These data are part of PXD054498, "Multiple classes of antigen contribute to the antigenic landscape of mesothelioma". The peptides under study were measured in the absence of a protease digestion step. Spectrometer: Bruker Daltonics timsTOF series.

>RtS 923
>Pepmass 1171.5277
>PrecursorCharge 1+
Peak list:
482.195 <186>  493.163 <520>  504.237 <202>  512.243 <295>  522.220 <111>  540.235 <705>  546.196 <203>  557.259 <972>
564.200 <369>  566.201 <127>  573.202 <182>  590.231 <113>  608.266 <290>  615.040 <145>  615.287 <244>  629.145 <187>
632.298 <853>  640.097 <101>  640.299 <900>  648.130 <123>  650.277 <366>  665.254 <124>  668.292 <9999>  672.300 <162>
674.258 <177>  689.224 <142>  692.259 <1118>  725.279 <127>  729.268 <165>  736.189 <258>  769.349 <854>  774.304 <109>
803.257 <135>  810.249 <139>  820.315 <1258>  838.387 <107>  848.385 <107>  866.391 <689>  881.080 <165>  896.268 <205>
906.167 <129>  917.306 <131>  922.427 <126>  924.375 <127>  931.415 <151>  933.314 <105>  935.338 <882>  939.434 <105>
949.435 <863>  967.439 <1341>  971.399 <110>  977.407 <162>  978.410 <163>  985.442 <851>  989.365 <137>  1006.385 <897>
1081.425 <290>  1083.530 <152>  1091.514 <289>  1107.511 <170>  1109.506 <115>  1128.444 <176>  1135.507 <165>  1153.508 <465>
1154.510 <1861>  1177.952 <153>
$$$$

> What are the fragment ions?
y(4) at 504.237; y(5) at 632.298; y(6) at 769.349; b(5) at 540.235; b(6) at 668.292; b(8) at 866.391; b(9) at 967.439; b(5)-18 at 522.220; b(6)-18 at 650.277; b(8)-18 at 848.385; b(9)-18 at 949.435; a(5) at 512.243; a(6) at 640.299; a(8) at 838.387; a(9) at 939.434; p-18 at 1153.508; p-17 at 1154.510; internal-SEHQ at 482.195

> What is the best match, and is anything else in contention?
SVSEHQPTTW
Estimated confidence: near certain

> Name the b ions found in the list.
b5, b6, b8 and b9.